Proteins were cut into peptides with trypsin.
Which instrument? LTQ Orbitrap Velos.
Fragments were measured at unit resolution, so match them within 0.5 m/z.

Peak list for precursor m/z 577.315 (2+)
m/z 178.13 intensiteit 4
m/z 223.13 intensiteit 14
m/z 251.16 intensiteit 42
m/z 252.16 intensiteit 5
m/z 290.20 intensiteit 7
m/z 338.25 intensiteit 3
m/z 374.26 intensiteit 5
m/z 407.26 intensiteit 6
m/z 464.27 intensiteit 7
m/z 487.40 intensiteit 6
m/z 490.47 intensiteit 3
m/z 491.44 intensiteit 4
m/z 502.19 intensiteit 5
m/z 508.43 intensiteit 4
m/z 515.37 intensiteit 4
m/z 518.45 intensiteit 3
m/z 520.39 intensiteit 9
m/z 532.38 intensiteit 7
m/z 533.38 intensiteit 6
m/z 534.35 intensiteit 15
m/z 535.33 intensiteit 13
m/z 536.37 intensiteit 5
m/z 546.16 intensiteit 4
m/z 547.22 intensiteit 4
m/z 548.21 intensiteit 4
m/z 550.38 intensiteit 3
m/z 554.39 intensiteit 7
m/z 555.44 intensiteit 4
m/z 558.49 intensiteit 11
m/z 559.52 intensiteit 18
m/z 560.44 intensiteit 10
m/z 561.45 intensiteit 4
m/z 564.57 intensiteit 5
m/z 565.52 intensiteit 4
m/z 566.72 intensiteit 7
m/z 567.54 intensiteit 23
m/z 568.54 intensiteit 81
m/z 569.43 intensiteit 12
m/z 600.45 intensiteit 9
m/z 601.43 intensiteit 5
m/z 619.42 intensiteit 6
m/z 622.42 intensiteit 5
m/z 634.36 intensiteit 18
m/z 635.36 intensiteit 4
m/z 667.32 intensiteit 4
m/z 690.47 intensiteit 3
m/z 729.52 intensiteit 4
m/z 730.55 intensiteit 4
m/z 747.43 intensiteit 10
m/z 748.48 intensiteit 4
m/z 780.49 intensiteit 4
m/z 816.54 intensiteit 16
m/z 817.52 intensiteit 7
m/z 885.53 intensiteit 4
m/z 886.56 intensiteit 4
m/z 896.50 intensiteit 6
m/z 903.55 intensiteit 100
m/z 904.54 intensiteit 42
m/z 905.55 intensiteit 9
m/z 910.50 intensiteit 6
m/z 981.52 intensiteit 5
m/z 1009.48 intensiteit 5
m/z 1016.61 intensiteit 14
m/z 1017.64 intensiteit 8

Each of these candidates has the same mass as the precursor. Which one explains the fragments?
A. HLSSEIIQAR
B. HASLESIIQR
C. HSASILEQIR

A, that is, HLSSEIIQAR. Matches (b and y ions) = 14 for A, 3 for B and 3 for C.

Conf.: 99%
Assigned peaks: y8 903.55, precursor-H2O 2+ 568.54, y8 iso1 904.54, b2 251.16, y7 816.54, y9 1016.61, a2 223.13, y5 600.45, y9 iso1 1017.64, y7 iso1 817.52, b5 554.39, y4 487.40, b4-H2O 407.26, y3 374.26, y8-H2O 885.53, y6 729.52, b6 667.32, b7 780.49, b3 338.25